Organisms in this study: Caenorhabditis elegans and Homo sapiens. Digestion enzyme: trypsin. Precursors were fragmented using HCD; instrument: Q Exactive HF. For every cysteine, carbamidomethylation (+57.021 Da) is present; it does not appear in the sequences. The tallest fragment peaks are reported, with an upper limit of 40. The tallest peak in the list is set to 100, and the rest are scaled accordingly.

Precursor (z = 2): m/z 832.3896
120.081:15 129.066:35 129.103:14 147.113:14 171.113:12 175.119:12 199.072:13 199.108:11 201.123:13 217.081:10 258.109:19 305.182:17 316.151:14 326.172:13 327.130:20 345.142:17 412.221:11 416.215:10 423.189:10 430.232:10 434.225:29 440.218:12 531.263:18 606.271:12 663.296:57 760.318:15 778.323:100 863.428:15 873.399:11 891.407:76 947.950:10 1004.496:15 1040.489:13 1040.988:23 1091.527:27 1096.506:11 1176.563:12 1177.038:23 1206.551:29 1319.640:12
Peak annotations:
147.11  y1
305.18  y3
434.23  y4
606.27  y6
663.30  y7
778.32  y8
891.41  y9
1004.50  y10
1091.53  y11
1206.55  y12
1319.64  y13
129.07  b2
258.11  b3
345.14  b4
129.10  y1-18
416.22  y4-18
760.32  y8-18
873.40  y9-18
327.13  b4-18
440.22  b5-18
1040.49  b11-18
199.07  int. ES-18
201.12  int. SL
217.08  int. ES
316.15  int. SLD
Proposed peptide: GAESLDSIIN[Deamidated]GGDEGTK 99%
Modifications: deamidation on N10; Chemical formula: C67H110N18O31; Calculated monoisotopic mass: 1662.7584 Da; Intensity explained: 75%; Bonds covered: 13 of 16; Source protein: Protein vem-1 (vem-1, Q7YZW5); Species: Caenorhabditis elegans; Measured neutral mass: 1662.765 Da